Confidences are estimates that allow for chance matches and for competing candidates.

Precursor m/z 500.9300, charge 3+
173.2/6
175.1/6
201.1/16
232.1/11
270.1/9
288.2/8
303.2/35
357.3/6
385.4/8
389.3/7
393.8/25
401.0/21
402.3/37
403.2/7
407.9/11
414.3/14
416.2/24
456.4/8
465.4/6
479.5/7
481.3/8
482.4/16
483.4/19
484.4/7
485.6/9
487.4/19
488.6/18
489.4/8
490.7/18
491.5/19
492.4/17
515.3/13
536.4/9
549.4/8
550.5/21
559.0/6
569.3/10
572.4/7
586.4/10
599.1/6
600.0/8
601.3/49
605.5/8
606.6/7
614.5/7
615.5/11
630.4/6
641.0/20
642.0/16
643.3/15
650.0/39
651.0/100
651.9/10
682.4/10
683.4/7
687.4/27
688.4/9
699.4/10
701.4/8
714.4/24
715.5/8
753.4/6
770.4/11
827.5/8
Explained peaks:
y(1) 175.1
y(2) 303.2
y(3) 402.3
y(4) 515.3
y(5) 630.4
y(6) 687.4
y(7)++ 401.0
y(8)++ 482.4
y(9)++ 559.0
y(10)++ 615.5
y(11)++ 651.0
b(2) 201.1
b(6) 701.4
b(7)++ 407.9
b(10)++ 550.5
b(11)++ 600.0
a(2) 173.2
y(3) isotope 403.2
y(6) isotope 688.4
Top hit: AEAIH(+15.99)YIGDLVQR
Confidence in the match: very likely
Not ruled out: n/a
Matched intensity: 39%; Order not fixed by the main ion series: A1-E2

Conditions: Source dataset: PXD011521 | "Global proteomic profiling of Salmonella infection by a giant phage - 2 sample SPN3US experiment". The protease used was trypsin. Run on LTQ Orbitrap Velos. MS2 resolution: low (0.5 m/z tolerance).